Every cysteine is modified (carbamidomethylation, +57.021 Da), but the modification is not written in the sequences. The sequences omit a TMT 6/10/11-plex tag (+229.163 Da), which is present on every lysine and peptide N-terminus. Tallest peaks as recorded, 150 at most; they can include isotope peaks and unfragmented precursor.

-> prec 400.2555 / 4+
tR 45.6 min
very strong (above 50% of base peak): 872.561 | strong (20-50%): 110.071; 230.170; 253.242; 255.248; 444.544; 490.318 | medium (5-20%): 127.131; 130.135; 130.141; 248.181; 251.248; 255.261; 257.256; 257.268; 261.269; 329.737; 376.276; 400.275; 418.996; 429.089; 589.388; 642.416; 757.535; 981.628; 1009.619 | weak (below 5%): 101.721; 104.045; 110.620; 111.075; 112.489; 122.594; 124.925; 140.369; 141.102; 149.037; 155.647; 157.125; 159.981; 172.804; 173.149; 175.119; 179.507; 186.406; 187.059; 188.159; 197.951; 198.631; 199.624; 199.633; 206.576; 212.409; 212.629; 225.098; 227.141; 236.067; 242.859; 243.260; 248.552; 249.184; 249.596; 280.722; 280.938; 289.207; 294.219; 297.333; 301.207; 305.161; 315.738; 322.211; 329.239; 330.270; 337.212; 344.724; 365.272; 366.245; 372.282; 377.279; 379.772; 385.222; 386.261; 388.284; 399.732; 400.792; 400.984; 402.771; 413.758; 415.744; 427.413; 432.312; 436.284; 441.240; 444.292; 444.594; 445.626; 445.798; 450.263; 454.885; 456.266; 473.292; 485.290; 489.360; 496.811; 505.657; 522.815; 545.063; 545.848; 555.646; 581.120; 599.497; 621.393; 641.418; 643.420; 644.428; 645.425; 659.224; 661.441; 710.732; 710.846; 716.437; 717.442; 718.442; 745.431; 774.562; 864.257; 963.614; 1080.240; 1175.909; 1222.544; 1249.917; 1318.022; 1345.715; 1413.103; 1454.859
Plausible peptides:
1. KAVDHVNK, 99%
Modifications: only the fixed ones
Calculated mass: 1596.9920 Da
Mass error: +0.6 ppm
Matched intensity: 43%
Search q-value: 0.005
From protein: Beta-enolase (A0A3Q2D3J9)
Protein positions: 164-171
Organism: Cyprinodon variegatus
Measured neutral mass: 1596.993 Da
Termini: one end was not made by the enzyme
Residues whose order the peaks leave open: none
Fragment ions: y1 (376.276) | y2 (490.318) | y3 (589.388) | b1(2+) (294.219) | b2(2+) (329.737) | b3 (757.535) | b4 (872.561) | b5 (1009.619) | b5(3+) (337.212) | y2-NH3 (473.292) | b6-H2O(2+) (545.848) | a5 (981.628) | imm(H) (110.071) | intact tag (230.170) | tag reporter (127.131) | tag reporter (130.135) | tag reporter (130.141) | imm(H)+i (111.075) | y1+i (377.279)

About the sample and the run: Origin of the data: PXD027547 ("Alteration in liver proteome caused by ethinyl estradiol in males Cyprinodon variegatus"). Sampled organism(s): Cyprinodon variegatus. The sample: run type: fraction series; material: liver; sex: male; TMT mix: 5 ethinyl estradiol 100 ng/L pools and 5 solvent control (DMSO) pools; time: 7 days exposure. The peptides result from digestion with trypsin. Tandem mass spectra were obtained on LTQ Orbitrap Elite.